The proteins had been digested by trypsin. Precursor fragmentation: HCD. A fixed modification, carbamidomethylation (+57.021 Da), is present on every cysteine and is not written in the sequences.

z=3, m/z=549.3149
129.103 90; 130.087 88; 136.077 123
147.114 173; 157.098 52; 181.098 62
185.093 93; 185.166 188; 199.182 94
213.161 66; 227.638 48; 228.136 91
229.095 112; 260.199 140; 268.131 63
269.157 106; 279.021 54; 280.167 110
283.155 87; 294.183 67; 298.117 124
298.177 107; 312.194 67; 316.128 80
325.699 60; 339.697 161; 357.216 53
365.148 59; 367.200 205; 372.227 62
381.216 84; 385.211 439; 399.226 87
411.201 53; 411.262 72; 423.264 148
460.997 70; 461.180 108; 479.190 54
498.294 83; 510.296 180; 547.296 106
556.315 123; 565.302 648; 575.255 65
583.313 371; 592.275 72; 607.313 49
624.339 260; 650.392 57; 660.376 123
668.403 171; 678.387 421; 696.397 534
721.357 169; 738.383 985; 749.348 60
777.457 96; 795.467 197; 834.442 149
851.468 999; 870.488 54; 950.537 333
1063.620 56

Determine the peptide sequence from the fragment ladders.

The precursor's neutral mass is 1644.923 Da, given m/z 549.3149 and charge 3+.

Reading the y ions from the C-terminus, with water plus a proton (19.018) as the start:
y1 147.114: +128.096 = K
y2 260.199: +113.085 = L/I
y3 423.264: +163.065 = Y
y4 510.296: +87.032 = S
y5 624.339: +114.043 = N
y6 738.383: +114.044 = N
y7 851.468: +113.085 = L/I
y8 950.537: +99.069 = V
y9 1063.620: +113.083 = L/I
Intact peptide (MH+) less the final y ion: 582.31 = an unread stretch

b ladder as read from the N-terminus, with a proton (1.007) as the base:
b2 185.093: +184.086 = a gap (could be P + S, in either order)
b3 298.177: +113.084 = L/I
b4 385.211: +87.034 = S
b6 583.313: +198.102 = a gap (could be P + T, in either order)
b7 696.397: +113.084 = L/I
b8 795.467: +99.070 = V

Combined: <184.086>LS<198.102>LVLNNSYLK. These steps give only the mass of each gap. Any L could be I.

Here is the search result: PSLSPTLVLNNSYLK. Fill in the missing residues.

PS weighs 184.085, for the gap of 184.086.
PT weighs 198.100, for the gap of 198.102.
The peptide's calculated mass is 1644.909 Da.

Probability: 99%
What each peak is:
y1 +K	147.114
y2 +L	260.199
y3 +Y	423.264
y4 +S	510.296
y5 +N	624.339
y6 +N	738.383
y7 +L	851.468
y8 +V	950.537
y9 +L	1063.620
b2 +PS	185.093
b3 +L	298.177
b4 +S	385.211
b6 +PT	583.313
b7 +L	696.397
b8 +V	795.467
y1-H2O	129.103
y1-NH3	130.087
y5-NH3	607.313
y6-NH3	721.357
y7-NH3	834.442
b3-H2O	280.167
b4-H2O	367.200
b6-H2O	565.302
b7-H2O	678.387
b8-H2O	777.457
a2	157.098
a4	357.216
a7	668.403
internal LV-CO	185.166
internal LV	213.161
internal LN	228.136
internal NN	229.095
internal PTL-H2O	294.183
internal NNS-H2O	298.117
internal PTL	312.194
internal NNS	316.128
internal NSY	365.148
internal LSPT	399.226
internal PTLV	411.262
internal NNSY	479.190
imm. Y	136.077